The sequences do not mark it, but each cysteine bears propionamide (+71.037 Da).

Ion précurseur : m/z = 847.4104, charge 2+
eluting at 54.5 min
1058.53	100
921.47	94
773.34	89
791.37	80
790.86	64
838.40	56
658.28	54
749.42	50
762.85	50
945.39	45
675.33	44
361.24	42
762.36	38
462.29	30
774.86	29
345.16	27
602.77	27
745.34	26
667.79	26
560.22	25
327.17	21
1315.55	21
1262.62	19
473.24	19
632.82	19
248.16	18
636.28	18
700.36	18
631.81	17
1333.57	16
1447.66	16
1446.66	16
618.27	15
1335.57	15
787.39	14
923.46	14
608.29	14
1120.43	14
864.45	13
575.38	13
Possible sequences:
* IGCSGFHGDCLTLTK [0.99]
Modified residues: only the fixed ones
Chemical formula: C72H116N20O23S2
Precursor error: +5.8 ppm
Matched intensity: 84%
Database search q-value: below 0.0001
Protein's organism: Homo sapiens
Measured neutral mass: 1692.806 Da
Specificity: one end was not made by the enzyme
Fragment ions:
m/z 248.16: y2
m/z 345.16: b3
m/z 361.24: y3
m/z 462.29: y4
m/z 560.22: b10++
m/z 575.38: y5
m/z 608.29: a6
m/z 618.27: b6-H2O
m/z 631.81: y11++
m/z 636.28: b6
m/z 658.28: b12-H2O++
m/z 675.33: y12++
m/z 745.34: a7
m/z 749.42: y6
m/z 762.36: y13++
m/z 762.85: y13++ M+1
m/z 773.34: b7
m/z 790.86: y14++
m/z 791.37: y14++ M+1
m/z 838.40: precursor-H2O++
m/z 864.45: y7
m/z 921.47: y8
m/z 945.39: b9
m/z 1058.53: y9
m/z 1262.62: y11
m/z 1315.55: b12-H2O
m/z 1333.57: b12
m/z 1446.66: b13
m/z 1447.66: b13 M+1

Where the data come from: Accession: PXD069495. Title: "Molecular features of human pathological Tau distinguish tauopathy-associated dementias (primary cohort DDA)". Species sampled: Homo sapiens. Sample conditions: material: cerebral cortex; clinical group: Alzheimer disease; extract: sarkosyl-insoluble fraction. For digestion, trypsin was used. Spectra were acquired on timsTOF Pro.